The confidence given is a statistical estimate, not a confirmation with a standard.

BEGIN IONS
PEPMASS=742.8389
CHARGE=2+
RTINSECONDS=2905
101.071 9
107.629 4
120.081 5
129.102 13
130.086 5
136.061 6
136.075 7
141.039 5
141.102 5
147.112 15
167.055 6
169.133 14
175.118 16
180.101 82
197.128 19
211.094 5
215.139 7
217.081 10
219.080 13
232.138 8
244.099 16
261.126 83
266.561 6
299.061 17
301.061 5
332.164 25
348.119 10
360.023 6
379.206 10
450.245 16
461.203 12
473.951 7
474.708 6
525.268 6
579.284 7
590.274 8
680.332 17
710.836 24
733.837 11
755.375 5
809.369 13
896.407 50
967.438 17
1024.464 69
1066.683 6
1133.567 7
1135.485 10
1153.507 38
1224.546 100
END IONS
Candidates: {"LM[Oxidation]AEGASETEAFGR": 0.99}
Mods: oxidation on M2; Matched intensity: 69%; Backbone bonds with an ion: 12 of 13
Ion assignments:
  120.081 immonium F
  175.118 y1
  197.128 b2-CH4SO
  217.081 internal SE
  219.080 internal M[Oxidation]A
  232.138 y2
  261.126 b2
  332.164 b3
  348.119 internal M[Oxidation]AE
  379.206 y3
  450.245 y4
  461.203 b4
  525.268 b6-CH4SO
  579.284 y5
  680.332 y6
  710.836 precursor-CH4SO^2
  733.837 precursor-H2O^2
  809.369 y7
  896.407 y8
  967.438 y9
  1024.464 y10
  1135.485 y11-H2O
  1153.507 y11
  1224.546 y12

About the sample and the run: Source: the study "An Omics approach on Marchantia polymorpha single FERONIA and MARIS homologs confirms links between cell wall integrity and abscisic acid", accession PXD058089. Material from Marchantia polymorpha was analysed. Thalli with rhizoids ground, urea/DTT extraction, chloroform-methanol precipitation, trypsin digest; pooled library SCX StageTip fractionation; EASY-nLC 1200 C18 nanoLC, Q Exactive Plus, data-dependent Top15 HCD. Sample conditions: run type: fraction series; material: thallus with rhizoids; pooled conditions: Tak-1, Tak-2, Mpfer-1, Mpmri-1; extract: strong cation exchange fractionation; fraction: SCX fraction 5. Digestion enzyme: trypsin. Fragmentation was carried out by HCD, with Q Exactive Plus as the instrument.